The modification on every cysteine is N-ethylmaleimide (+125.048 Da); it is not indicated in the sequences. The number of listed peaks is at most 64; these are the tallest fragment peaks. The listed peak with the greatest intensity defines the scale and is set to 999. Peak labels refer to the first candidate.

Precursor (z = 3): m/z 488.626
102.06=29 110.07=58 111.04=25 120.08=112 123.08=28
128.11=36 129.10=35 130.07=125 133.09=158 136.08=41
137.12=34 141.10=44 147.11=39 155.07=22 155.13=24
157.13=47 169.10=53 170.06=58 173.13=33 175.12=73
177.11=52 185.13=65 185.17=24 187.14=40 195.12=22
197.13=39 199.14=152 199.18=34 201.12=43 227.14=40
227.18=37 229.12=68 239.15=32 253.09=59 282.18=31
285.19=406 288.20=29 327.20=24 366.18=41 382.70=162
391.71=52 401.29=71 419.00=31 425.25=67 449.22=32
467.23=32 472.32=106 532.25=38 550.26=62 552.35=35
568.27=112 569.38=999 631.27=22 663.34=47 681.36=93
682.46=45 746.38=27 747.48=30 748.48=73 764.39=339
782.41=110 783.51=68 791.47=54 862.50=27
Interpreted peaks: 175.12 [y1 +R]; 288.20 [y2 +L]; 401.29 [y3 +L]; 472.32 [y4 +A]; 569.38 [y5 +P]; 285.19 [y5++]; 682.46 [y6 +I]; 783.51 [y7 +T]; 253.09 [b2 +HD]; 366.18 [b3 +I]; 467.23 [b4 +T]; 568.27 [b5 +T]; 681.36 [b6 +L]; 782.41 [b7 +T]; 391.71 [b7++]; 552.35 [y5-NH3]; 449.22 [b4-H2O]; 550.26 [b5-H2O]; 663.34 [b6-H2O]; 764.39 [b7-H2O]; 382.70 [b7-H2O++]; 141.10 [int(PA-CO)]; 157.13 [int(AL-CO)]; 169.10 [int(PA)]; 185.13 [int(AL)]; 199.18 [int(LL-CO)]; 201.12 [int(DI-CO)]; 227.18 [int(LL)]; 229.12 [int(DI)]; 282.18 [int(IPA)]; 110.07 [imm H]
Leading candidate: HDITTLTIPALLR (prob. 99%)
Calculated monoisotopic mass: 1462.8508 Da
Bond coverage: 11 of 12
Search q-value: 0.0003
Measured neutral mass: 1462.856 Da
Stretches of unproven order: H1-D2

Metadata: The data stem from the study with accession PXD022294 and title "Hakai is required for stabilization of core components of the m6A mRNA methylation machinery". The sample was taken from Drosophila melanogaster. The sample: strain: S2R+; material: cells; silac mix: Hakai knockdown (heavy) vs lacZ control knockdown (light), forward. Digest: trypsin. Recorded with HCD fragmentation (instrument: Q Exactive Plus).